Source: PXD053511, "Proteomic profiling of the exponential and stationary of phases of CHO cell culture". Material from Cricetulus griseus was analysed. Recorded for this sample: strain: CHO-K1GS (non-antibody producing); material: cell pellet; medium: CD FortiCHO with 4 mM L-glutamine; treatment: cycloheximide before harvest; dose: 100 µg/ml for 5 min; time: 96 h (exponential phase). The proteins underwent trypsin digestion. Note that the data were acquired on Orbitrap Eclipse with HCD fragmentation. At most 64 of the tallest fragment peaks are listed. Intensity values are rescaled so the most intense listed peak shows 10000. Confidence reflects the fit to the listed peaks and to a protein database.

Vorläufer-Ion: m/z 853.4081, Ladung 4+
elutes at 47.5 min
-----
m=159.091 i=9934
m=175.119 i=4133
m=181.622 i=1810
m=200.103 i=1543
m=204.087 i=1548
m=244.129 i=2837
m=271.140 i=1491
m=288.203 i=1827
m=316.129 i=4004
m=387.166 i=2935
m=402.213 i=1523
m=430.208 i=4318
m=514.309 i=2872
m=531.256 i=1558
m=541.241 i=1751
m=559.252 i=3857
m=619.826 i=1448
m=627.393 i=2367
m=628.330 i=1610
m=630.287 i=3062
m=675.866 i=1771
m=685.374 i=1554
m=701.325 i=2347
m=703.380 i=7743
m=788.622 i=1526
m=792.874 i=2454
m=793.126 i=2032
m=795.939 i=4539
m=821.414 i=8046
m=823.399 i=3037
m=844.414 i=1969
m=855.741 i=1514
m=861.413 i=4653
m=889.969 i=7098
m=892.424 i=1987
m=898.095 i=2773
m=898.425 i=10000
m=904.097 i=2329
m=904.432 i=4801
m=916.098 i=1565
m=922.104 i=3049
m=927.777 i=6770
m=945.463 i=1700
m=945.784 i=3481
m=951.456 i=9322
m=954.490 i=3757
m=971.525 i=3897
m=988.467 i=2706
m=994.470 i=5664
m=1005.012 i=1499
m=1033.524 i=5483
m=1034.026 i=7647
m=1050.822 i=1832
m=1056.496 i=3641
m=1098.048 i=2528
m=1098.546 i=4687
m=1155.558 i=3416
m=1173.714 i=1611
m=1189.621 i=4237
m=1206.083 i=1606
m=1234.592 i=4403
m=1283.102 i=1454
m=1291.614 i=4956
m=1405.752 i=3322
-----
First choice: SGVWEAAQNGTDEGTEGMGKPHSISQELPNKR [99%]
Formula: C142H224N44O52S
Precursor mass error: +2.2 ppm
Intensity explained: 71%
Cleavages seen: 20 of 31
Protein's organism: Cricetulus griseus
Neutral mass: 3409.603 Da
Assigned peaks: 175.12 is y1, 514.31 is y4, 627.39 is y5, 971.53 is y8, 1405.75 is y12, 703.38 is y12++, 795.94 is y14++, 889.97 is y16++, 954.49 is y17++, 1005.01 is y18++, 1033.52 is y19++, 1098.05 is y20++, 1155.56 is y21++, 1206.08 is y22++, 1234.59 is y23++, 823.40 is y23+++, 1291.61 is y24++, 861.41 is y24+++, 904.10 is y25+++, 927.78 is y26+++, 951.46 is y27+++, 994.47 is y28+++, 1056.50 is y29+++, 244.13 is b3, 430.21 is b4, 559.25 is b5, 630.29 is b6, 701.33 is b7, 1283.10 is y24-NH3++, 541.24 is b5-H2O, 402.21 is a4, 531.26 is a5, 200.10 is int. AQ, 271.14 is int. AAQ, 316.13 is int. WE, 387.17 is int. WEA, 159.09 is imm W, 904.43 is y25+++ M+1, 1034.03 is y19++ M+1, 1098.55 is y20++ M+1